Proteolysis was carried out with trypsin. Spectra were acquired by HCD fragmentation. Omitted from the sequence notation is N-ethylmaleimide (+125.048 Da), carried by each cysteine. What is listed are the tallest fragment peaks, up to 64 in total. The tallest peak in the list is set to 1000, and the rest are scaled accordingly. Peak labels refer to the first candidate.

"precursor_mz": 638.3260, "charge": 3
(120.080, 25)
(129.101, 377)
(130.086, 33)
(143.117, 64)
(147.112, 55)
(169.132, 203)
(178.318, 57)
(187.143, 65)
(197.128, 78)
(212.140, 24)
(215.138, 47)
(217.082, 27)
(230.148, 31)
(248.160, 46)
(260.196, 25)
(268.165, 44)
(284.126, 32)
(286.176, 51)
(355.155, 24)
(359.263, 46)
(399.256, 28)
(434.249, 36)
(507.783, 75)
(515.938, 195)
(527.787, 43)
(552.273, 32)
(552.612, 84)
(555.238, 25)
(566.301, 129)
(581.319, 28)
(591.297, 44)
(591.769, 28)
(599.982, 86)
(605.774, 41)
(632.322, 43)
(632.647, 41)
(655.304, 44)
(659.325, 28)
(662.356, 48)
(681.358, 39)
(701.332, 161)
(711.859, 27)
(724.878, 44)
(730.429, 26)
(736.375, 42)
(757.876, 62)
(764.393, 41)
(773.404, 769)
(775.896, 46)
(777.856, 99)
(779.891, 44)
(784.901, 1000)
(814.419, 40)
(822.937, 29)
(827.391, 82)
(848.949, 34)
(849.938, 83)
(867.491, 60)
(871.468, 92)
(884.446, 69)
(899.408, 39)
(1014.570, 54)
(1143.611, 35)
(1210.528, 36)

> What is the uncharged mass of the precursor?
The value is 1911.956 Da, the product of (m/z − 1.00728) and 3.

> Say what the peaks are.
784.901 → y14(2+)
129.101 → y1-H2O
566.301 → y15(3+)
777.856 → b14(2+)
599.982 → y16(3+)
827.391 → b15(2+)
507.783 → y8(2+)
867.491 → y7
147.112 → y1
1014.570 → y8
359.263 → y3
775.896 → y14-H2O(2+)
632.322 → parent-H2O(3+)
736.375 → y13(2+)
632.647 → parent-NH3(3+)
899.408 → b9
434.249 → y7(2+)
1143.611 → y9
848.949 → y15(2+)
130.086 → y1-NH3
284.126 → internal PGE
217.082 → b2
730.429 → y6
120.080 → F immonium
555.238 → internal PGEAAE
260.196 → y2

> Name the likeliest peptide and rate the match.
DTKPGEAAEFHELEVLK
Match confidence: confident, 99%